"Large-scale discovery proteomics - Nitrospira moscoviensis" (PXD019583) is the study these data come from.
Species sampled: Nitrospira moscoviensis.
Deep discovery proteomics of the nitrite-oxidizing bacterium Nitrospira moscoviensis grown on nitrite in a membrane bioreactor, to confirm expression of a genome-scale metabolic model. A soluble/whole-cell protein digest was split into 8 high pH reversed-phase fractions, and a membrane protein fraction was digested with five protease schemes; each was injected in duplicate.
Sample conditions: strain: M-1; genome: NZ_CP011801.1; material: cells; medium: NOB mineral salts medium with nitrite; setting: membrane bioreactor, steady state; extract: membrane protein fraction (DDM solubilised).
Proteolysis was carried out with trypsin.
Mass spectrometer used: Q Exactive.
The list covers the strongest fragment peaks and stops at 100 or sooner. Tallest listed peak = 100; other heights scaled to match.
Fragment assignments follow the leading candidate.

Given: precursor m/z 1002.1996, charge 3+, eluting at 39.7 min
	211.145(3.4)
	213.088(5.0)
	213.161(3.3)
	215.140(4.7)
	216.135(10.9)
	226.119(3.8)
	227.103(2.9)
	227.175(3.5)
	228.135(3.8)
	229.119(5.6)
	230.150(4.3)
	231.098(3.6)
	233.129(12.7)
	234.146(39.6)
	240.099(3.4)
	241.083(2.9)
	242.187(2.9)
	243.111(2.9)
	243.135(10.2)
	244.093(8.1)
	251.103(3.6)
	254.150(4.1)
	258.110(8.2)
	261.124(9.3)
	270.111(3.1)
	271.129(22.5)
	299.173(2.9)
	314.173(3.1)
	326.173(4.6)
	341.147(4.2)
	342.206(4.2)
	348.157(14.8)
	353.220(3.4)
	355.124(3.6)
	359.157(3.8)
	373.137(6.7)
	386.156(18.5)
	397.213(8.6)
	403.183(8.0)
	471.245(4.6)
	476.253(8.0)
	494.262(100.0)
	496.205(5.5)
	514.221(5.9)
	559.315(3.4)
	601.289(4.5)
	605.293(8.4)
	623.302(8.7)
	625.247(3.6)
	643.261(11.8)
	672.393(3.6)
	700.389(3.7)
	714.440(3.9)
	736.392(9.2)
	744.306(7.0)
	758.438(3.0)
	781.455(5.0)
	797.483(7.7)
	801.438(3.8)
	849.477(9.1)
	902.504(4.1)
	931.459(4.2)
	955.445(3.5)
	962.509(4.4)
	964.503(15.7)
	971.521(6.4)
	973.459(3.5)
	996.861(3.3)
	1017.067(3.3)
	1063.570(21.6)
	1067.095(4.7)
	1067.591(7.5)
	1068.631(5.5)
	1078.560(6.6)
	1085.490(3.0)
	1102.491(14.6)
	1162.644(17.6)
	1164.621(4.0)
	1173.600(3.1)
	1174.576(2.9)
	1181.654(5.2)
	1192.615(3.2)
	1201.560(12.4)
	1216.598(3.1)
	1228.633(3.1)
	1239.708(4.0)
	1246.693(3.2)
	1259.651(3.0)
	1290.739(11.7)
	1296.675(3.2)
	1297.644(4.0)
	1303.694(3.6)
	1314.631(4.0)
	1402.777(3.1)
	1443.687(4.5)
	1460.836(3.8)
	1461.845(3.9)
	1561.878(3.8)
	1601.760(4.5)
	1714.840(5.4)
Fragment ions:
234.146: y2
397.213: y3
494.262: y4
623.302: y5
736.392: y6
849.477: y7
964.503: y8
1063.570: y9
1162.644: y10
1290.739: y11
1460.836: y13
1561.878: y14
781.455: y14 2+
902.504: y16 2+
1067.095: y19 2+
1181.654: y21 2+
271.129: b2
386.156: b3
514.221: b4
643.261: b5
744.306: b6
973.459: b8
1102.491: b9
1201.560: b10
601.289: b10 2+
1314.631: b11
1443.687: b12
1601.760: b14
1714.840: b15
971.521: b17 2+
1078.560: b19 2+
216.135: y2-H2O
476.253: y4-H2O
605.293: y5-H2O
496.205: b4-H2O
625.247: b5-H2O
955.445: b8-H2O
962.509: b17-H2O 2+
243.135: a2
213.088: ET-H2O internal
213.161: VL internal
227.103: EP internal
227.175: LL internal
229.119: EV internal
230.150: TK internal
231.098: ET internal
233.129: PY-CO internal
240.099: QE-H2O internal
242.187: IK internal
244.093: DQ internal
251.103: YS internal
258.110: QE internal
261.124: PY internal
314.173: VVD internal
341.147: QET-H2O internal
342.206: EVL internal
348.157: PYS internal
355.124: EDQ-H2O internal
359.157: QET internal
373.137: EDQ internal
471.245: EVLE internal
1067.591: y19 2+ iso1
1461.845: y13 iso1
Proposed sequence: [Formyl]-LEDQETKTEVLETGIKVVDLLEPYSK
Certainty: 0.75